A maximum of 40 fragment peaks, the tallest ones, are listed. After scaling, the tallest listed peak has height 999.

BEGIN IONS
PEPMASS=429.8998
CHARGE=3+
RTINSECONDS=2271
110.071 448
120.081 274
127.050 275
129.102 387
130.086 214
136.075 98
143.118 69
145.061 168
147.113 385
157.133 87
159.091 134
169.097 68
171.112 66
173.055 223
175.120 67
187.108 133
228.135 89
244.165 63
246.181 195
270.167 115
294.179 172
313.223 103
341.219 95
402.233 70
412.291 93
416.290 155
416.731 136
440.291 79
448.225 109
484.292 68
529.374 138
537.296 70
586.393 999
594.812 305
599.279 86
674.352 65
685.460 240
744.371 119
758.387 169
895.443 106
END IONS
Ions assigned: y1 +K (147.113); y2 +F (294.179); y8^2 (537.296); y9^2 +D (594.812); b4 (484.292); b6 +ME (744.371); y1-H2O (129.102); y1-NH3 (130.086); a2 (187.108); imm. H (110.071); imm. F (120.081)
Suggested sequence: VDRLMELHFK
Confidence: 99%
Chemical formula: C58H94N16O15S
Precursor mass error: -2.3 ppm
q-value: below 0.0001
Precursor neutral mass: 1286.678 Da
Residues whose order the peaks leave open: R3-L4, M5-E6, L7-H8

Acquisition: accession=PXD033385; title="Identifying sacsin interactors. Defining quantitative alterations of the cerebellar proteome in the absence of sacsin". Organisms in this study: Homo sapiens and Mus musculus. The sample: strain: C57BL/6; material: cerebellum; genotype: wild type; extract: whole tissue lysate (8 M urea); method: Orbitrap Exploris 480. The proteins underwent trypsin digestion. The method of fragmentation was HCD.